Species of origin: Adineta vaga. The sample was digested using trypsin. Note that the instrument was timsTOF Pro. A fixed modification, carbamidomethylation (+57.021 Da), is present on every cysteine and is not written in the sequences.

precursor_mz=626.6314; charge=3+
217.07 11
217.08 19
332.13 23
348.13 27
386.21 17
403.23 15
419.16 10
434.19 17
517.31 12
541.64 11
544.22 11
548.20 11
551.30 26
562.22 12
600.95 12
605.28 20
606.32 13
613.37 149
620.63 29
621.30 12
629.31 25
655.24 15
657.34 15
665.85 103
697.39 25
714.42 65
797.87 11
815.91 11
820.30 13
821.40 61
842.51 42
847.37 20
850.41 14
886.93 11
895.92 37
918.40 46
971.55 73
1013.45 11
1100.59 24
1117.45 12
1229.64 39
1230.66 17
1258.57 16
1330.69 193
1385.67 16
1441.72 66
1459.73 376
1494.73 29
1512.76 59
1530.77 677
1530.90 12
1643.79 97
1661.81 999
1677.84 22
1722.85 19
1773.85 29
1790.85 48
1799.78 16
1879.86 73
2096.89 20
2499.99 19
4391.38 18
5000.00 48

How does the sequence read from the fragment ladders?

For the precursor at m/z 626.6314 in charge state 3+, the neutral mass is 1876.872 Da.

The y-ion series, read from the C-terminus, with a start of 19.018 (water plus a proton):
y? 403.23: +384.21 = an unresolved gap
y? 613.37: +210.14 = perhaps L/I + P (order unknown)
y? 714.42: +101.05 = T
y? 842.51: +128.09 = K
y? 971.55: +129.04 = E
y? 1100.59: +129.04 = E
y? 1229.64: +129.05 = E
y? 1330.69: +101.05 = T
y? 1459.73: +129.04 = E
y? 1530.77: +71.04 = A
y? 1661.81: +131.04 = M
y? 1790.85: +129.04 = E
The gap from the last y ion to the whole peptide (MH+) is 87.03, which corresponds to S

b series from the N-terminal end, starting value H+ (1.007):
b2 217.08: +216.07 = perhaps D + T, or E + S (order unknown)
b3 348.13: +131.05 = M
b4 419.16: +71.03 = A
b5 548.20: +129.04 = E

That gives SEMAETEEEKT[210.14][384.21]; these steps do not settle the rest.

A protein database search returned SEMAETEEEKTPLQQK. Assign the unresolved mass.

210.14 Da is PL, whose residues add up to 210.137.
384.21 Da is QQK, whose residues add up to 384.212.
Peptide mass: 1876.872 Da (calculated).

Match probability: 99%
Assignments: 403.23 y3, 613.37 y5, 714.42 y6, 842.51 y7, 971.55 y8, 1100.59 y9, 1229.64 y10, 1330.69 y11, 665.85 y11^2, 1459.73 y12, 1530.77 y13, 1661.81 y14, 1790.85 y15, 895.92 y15^2, 217.08 b2, 348.13 b3, 419.16 b4, 548.20 b5, 386.21 y3-NH3, 697.39 y6-NH3, 606.32 y10-H2O^2, 657.34 y11-NH3^2, 1441.72 y12-H2O, 1512.76 y13-H2O, 1643.79 y14-H2O, 1773.85 y15-NH3, 886.93 y15-H2O^2, 620.63 prec-H2O^3, 332.13 internal-EMA